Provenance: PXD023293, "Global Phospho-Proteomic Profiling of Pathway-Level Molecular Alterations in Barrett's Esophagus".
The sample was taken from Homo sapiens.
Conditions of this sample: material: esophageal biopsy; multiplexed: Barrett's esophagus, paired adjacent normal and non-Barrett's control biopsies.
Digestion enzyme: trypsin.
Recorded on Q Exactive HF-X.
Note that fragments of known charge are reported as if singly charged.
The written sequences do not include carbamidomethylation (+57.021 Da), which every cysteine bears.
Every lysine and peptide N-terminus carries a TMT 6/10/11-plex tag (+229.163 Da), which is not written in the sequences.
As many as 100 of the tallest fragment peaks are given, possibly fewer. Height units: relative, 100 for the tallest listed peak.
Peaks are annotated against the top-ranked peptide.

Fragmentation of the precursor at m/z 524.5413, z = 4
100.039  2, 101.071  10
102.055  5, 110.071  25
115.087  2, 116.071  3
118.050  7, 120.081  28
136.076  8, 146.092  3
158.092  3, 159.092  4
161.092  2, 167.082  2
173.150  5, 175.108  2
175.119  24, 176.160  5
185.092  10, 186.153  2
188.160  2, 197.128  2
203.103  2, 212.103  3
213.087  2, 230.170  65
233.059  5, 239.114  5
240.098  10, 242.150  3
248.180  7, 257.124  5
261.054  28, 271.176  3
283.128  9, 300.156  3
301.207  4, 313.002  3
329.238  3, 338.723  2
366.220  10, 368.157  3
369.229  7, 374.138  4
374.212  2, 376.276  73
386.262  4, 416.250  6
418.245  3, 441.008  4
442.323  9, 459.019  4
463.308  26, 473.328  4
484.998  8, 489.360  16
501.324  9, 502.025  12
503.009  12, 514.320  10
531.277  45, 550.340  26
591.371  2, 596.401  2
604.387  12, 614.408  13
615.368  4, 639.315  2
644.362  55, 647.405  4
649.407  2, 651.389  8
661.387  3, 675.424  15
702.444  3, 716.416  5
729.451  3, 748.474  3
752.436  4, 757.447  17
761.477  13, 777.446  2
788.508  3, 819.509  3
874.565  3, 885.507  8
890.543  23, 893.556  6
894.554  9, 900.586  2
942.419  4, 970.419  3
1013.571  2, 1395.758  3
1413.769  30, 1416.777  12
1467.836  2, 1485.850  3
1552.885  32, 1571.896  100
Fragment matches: 376.276 (y1), 463.308 (y2), 550.340 (y3), 651.389 (y4), 752.436 (y5), 416.250 (b1), 531.277 (b2), 644.362 (b3), 757.447 (b4), 885.507 (b5), 1013.571 (b6), 418.245 (y6-H2O^2), 729.451 (a4), 101.071 (Q immonium), 159.092 (W immonium), 230.170 (whole tag)
ID: WN(+0.98)LLQQQTTTTSSK (99%)
Modified residues: deamidation on N2
Elemental formula: C86[13C]8H153N21[15N]2O30
Theoretical neutral mass: 2094.1363 Da
Mass error: -0.1 ppm
Intensity explained: 34%
Cleavages seen: 11 of 13
From protein: Keratin, type II cytoskeletal 4 (KRT4, P19013)
Observed mass: 2094.136 Da
Residues the ladder does not order: Q7-T9